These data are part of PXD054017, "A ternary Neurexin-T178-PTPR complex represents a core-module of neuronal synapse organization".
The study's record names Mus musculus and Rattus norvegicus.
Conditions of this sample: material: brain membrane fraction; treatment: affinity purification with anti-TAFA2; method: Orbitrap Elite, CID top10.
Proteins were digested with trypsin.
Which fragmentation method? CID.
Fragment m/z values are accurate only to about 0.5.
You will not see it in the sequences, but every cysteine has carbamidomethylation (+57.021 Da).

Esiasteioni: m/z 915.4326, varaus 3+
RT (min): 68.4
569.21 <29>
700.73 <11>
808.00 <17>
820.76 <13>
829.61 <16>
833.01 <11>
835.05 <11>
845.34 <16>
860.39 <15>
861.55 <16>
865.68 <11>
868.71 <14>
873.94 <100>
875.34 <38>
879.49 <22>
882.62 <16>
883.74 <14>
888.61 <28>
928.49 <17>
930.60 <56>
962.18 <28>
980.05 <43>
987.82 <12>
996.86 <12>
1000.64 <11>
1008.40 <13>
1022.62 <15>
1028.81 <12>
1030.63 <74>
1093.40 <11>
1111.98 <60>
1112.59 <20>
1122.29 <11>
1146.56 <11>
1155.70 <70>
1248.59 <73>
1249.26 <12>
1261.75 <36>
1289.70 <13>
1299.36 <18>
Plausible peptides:
* FTGESYTVLGDTAIENGQHYWEVK, 90%
Formula: C124H178N30O41; Monoisotopic mass: 2743.2766 Da; Cleavages seen: 11 of 23; Order not shown by the fragments: G3-E4, D11-I14, E15-Q18, H19-K24
Fragment assignments: 861.55 = y6; 1289.70 = y10; 845.34 = y14^2; 873.94 = y15^2; 930.60 = y16^2; 980.05 = y17^2; 1030.63 = y18^2; 1111.98 = y19^2; 1155.70 = y20^2; 1248.59 = y22^2; 833.01 = y22^3; 1299.36 = y23^2